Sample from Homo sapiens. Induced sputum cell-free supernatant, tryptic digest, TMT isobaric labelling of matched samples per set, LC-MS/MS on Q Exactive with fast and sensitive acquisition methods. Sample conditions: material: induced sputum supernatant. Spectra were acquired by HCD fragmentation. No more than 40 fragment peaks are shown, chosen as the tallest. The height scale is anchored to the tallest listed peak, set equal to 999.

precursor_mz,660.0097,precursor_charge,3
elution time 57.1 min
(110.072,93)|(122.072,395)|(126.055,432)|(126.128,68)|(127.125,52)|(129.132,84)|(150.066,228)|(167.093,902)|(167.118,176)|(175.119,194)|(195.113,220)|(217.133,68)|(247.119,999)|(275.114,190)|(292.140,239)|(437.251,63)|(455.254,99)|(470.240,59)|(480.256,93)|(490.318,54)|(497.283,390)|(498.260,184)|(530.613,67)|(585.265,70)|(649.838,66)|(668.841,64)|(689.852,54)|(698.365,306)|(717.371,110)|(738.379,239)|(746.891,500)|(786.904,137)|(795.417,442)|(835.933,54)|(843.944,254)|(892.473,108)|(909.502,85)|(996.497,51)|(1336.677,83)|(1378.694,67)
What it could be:
- PPPPPPPPPPRAYEPRSE (90%)
Error: -1.8 ppm
Cleavages seen: 6 of 17
Protein: Histone-lysine N-methyltransferase SETD1A (SETD1A, O15047)
Organism: Homo sapiens
Observed mass: 1977.007 Da
Order not shown by the fragments: P8-E18
Peak identities: a2 (167.118), b2 (195.113), y4-H2O (470.240), y11++ (649.838), y12-NH3++ (689.852), y12++ (698.365), y13-NH3++ (738.379), y13++ (746.891), y14-NH3++ (786.904), y14++ (795.417), y15++ (843.944), y16++ (892.473), y12-NH3 (1378.694)